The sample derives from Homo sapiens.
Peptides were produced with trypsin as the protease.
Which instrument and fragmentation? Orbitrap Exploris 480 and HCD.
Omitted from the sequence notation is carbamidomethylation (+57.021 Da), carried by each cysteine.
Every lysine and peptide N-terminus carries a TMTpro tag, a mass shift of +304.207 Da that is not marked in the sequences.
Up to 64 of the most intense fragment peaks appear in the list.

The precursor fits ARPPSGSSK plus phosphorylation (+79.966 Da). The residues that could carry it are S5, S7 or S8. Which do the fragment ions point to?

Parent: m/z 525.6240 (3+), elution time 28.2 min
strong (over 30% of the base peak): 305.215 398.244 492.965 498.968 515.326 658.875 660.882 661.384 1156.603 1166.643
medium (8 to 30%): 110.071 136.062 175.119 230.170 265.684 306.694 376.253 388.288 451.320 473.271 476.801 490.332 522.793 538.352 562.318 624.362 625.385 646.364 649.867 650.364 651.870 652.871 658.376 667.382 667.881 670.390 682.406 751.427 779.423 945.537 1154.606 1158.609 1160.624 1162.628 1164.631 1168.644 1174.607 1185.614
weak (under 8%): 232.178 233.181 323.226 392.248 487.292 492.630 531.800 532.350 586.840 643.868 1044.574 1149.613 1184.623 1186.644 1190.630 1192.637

The modification is located at S5, i.e. ARPPS[Phospho]GSSK. The fragment evidence, y3 at 625.385 and y4 at 682.406, agrees with S5 but not with S7. y2 at 538.352, y3 at 625.385 and y4 at 682.406 can be explained by S5 but not by S8.

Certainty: almost certain, 99%
Peak identities: 305.215 whole tag | 306.694 b3-NH3++ | 376.253 b1 | 398.244 b5-H3PO4++ | 451.320 y1 | 473.271 y7-H3PO4++ | 492.965 parent-H3PO4+++ | 515.326 b2-NH3 | 532.350 b2 | 538.352 y2 | 625.385 y3 | 682.406 y4 | 751.427 y5-H3PO4 | 945.537 y7-H3PO4